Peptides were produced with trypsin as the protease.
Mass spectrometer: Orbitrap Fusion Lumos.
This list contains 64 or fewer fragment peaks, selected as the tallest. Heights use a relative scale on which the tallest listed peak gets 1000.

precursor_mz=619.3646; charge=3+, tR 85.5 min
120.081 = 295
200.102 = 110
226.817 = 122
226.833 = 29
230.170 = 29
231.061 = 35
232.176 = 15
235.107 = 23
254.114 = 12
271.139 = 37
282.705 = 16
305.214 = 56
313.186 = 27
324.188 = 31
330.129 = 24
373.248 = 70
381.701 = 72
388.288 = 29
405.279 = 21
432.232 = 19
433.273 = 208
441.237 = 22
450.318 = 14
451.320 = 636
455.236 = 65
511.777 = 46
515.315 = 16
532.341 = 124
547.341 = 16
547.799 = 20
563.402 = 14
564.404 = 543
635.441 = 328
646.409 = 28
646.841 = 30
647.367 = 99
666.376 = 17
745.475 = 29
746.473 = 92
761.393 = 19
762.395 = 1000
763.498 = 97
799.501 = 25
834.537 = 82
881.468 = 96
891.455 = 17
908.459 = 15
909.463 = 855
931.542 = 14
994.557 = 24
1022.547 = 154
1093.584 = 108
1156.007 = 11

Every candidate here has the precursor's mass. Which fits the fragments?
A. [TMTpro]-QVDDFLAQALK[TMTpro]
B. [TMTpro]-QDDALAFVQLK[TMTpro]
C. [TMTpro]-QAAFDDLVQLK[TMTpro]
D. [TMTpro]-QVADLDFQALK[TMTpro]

The peptide is [TMTpro]-QVDDFLAQALK[TMTpro] (A).

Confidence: 99%
Fragment matches: 120.081 (imm F), 200.102 (internal AQ), 231.061 (internal DD), 271.139 (internal AQA), 282.705 (y2++), 305.214 (whole tag), 313.186 (internal LAQ), 330.129 (internal VDD), 405.279 (a1), 433.273 (b1), 451.320 (y1), 515.315 (b2-NH3), 532.341 (b2), 564.404 (y2), 635.441 (y3), 647.367 (b3), 746.473 (y4-NH3), 762.395 (b4), 763.498 (y4), 834.537 (y5), 881.468 (a5), 891.455 (b5-H2O), 909.463 (b5), 994.557 (a6), 1022.547 (b6), 1093.584 (b7)